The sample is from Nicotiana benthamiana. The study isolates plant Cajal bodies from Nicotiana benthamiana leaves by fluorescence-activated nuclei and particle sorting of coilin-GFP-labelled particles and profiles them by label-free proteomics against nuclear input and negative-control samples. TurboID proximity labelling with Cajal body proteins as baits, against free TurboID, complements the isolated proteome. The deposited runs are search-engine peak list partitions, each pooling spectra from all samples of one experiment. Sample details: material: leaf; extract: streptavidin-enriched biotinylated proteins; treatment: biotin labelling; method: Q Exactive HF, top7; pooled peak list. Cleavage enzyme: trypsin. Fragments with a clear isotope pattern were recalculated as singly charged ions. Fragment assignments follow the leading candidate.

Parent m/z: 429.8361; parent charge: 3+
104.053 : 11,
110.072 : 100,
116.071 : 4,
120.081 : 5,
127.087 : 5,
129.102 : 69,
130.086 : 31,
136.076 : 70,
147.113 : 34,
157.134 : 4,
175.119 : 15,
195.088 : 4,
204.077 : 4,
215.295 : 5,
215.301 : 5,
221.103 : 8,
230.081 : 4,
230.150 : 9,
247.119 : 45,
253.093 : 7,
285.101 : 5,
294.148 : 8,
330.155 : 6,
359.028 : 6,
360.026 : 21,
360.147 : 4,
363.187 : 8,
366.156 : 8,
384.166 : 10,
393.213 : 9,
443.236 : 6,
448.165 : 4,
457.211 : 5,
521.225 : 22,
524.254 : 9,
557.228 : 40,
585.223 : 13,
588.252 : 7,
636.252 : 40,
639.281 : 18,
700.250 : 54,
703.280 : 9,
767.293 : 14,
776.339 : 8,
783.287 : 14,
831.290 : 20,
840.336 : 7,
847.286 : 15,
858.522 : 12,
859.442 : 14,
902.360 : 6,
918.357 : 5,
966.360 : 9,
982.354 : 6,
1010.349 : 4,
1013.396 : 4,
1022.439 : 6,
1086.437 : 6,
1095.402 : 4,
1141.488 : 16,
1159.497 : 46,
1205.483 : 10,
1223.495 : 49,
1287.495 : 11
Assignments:
- y(1), 147.113
- y(2), 294.148
- y(3), 457.211
- y(4), 588.252
- y(5), 703.280
- y(6), 840.336
- b(2), 285.101
- b(3), 448.165
- b(4), 585.223
- b(5), 700.250
- b(6), 831.290
- y(1)-H2O, 129.102
- y(1)-NH3, 130.086
- y(2)-CH4SO, 230.150
- y(3)-CH4SO, 393.213
- y(4)-CH4SO, 524.254
- y(5)-CH4SO, 639.281
- y(6)-CH4SO, 776.339
- y(8)-CH4SO, 1086.437
- b(2)-CH4SO, 221.103
- b(3)-CH4SO, 384.166
- b(4)-CH4SO, 521.225
- b(5)-CH4SO, 636.252
- b(6)-CH4SO, 767.293
- a(4), 557.228
- precursor, 1287.495
- Imm-M, 104.053
- Imm-H, 110.072
- Imm-Y, 136.076
Peptide matches:
#1 HM(ox)YHDMYM(ox)K (prob. 0.99)
PTMs: oxidation on M2 and oxidation on M8; Formula: C55H78N14O16S3; Calculated monoisotopic mass: 1286.4882 Da; Precursor mass error: -1.4 ppm; Share of listed intensity explained: 63%; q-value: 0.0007; Precursor neutral mass: 1286.486 Da; Order not shown by the fragments: H1-M2